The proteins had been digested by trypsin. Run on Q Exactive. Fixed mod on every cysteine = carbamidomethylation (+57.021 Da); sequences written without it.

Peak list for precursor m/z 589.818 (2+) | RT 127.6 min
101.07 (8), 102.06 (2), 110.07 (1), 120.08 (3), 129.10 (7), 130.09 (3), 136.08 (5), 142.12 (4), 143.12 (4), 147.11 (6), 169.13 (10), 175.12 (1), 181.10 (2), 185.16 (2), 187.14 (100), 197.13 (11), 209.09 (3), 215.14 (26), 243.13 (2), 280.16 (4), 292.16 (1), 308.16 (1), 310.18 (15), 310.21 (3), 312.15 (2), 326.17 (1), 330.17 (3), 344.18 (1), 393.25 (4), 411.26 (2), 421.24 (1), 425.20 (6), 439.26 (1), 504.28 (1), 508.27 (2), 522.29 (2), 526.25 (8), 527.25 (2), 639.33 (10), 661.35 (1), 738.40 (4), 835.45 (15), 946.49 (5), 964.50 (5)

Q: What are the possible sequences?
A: TIEPVLTDYK [confident, 99%]

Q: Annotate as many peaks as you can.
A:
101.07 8 ?
102.06 2 immonium E
110.07 1 ?
120.08 3 ?
129.10 7 y1-H2O+
130.09 3 y1-NH3+
136.08 5 immonium Y
142.12 4 ?
143.12 4 ?
147.11 6 y1+
169.13 10 ?
175.12 1 ?
181.10 2 ?
185.16 2 ?
187.14 100 a2+
197.13 11 b2-H2O+
209.09 3 ?
215.14 26 b2+
243.13 2 int. IE
280.16 4 ?
292.16 1 y2-H2O+
308.16 1 ?
310.18 15 y2+
310.21 3 int. PVL
312.15 2 int. LTD-H2O
326.17 1 b3-H2O+
330.17 3 int. LTD
344.18 1 b3+
393.25 4 ?
411.26 2 int. PVLT
421.24 1 ?
425.20 6 y3+
439.26 1 int. IEPV
504.28 1 ?
508.27 2 ?
522.29 2 b5-H2O+
526.25 8 y4+
527.25 2 ?
639.33 10 y5+
661.35 1 ?
738.40 4 y6+
835.45 15 y7+
946.49 5 y8-H2O+
964.50 5 y8+